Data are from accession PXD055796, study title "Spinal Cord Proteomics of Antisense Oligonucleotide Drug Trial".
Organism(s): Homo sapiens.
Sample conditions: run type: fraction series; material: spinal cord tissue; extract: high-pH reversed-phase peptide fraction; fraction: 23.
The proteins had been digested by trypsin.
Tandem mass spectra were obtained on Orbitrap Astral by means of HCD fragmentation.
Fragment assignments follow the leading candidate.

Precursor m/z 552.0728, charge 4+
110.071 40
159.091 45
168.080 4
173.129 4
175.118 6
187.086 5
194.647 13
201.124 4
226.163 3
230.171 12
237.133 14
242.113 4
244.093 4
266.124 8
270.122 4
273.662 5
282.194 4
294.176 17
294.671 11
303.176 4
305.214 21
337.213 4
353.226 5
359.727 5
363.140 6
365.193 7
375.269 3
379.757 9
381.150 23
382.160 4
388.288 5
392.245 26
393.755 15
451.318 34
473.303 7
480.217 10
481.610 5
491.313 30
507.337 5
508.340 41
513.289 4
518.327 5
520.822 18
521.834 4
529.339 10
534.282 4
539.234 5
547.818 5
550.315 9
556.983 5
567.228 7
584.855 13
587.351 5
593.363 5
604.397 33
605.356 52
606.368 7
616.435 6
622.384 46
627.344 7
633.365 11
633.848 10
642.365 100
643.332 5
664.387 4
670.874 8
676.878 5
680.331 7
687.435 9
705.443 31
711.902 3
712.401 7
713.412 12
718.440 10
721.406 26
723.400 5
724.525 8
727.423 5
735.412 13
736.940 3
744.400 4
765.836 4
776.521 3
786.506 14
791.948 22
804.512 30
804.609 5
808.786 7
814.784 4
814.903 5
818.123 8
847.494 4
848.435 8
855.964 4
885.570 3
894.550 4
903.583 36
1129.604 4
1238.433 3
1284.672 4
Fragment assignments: no assignments
Leading candidate: not identified
Neutral mass: 2204.262 Da